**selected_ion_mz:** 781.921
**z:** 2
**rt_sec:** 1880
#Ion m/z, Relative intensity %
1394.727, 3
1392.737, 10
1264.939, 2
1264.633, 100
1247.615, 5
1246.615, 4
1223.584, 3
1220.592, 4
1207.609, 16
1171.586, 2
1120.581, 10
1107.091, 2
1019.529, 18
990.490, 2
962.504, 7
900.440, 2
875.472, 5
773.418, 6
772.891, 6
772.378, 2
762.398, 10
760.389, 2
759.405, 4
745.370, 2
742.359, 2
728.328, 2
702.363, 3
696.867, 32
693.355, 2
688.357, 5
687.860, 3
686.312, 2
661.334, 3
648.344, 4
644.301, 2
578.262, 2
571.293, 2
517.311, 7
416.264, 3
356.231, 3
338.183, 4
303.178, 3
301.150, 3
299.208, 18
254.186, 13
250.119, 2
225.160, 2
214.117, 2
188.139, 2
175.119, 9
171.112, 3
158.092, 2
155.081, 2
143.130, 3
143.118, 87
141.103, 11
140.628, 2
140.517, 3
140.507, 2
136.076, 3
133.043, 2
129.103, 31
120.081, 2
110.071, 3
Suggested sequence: [Carbamidomethyl]-IKGSTGSLNMTLQR [85%]; else something unlisted [15%]
PTMs: carbamidomethylation on the N-terminus
Calculated monoisotopic mass: 1561.8246 Da
Backbone bonds with an ion: 13 of 13
Protein match: PDZ and LIM domain 5 (PDLIM5, A0A287A3D2)
Protein positions: 70-83
Organism: Sus scrofa
Neutral mass: 1561.827 Da
Order not fixed by the main ion series: none
Labelled peaks:
- a1, 143.118
- y1-NH3, 158.092
- b1, 171.112
- y1, 175.119
- b2, 299.208
- y2, 303.178
- b3, 356.231
- y3, 416.264
- y4, 517.311
- y5, 648.344
- y13-H2O++, 687.860
- b7, 688.357
- y13++, 696.867
- y6-NH3, 745.370
- y6, 762.398
- precursor-NH3++, 773.418
- y7, 875.472
- y8, 962.504
- y9, 1019.529
- y10, 1120.581
- y11, 1207.609
- y12-H2O, 1246.615
- y12-NH3, 1247.615
- y12, 1264.633
- y13, 1392.737

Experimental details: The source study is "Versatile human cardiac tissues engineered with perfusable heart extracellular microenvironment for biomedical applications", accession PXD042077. The specimen is from Sus scrofa domesticus. Decellularized porcine heart extracellular matrix (HEM) hydrogel, used as a scaffold for engineered human cardiac tissues, was profiled by bottom-up proteomics. The design tests reproducibility across production batches from one donor (A#1–A#3) and across different donor hearts (A, B, C). The sample: material: decellularized heart extracellular matrix hydrogel. The digestion used trypsin. Note that the data were acquired on Q Exactive HF with HCD fragmentation.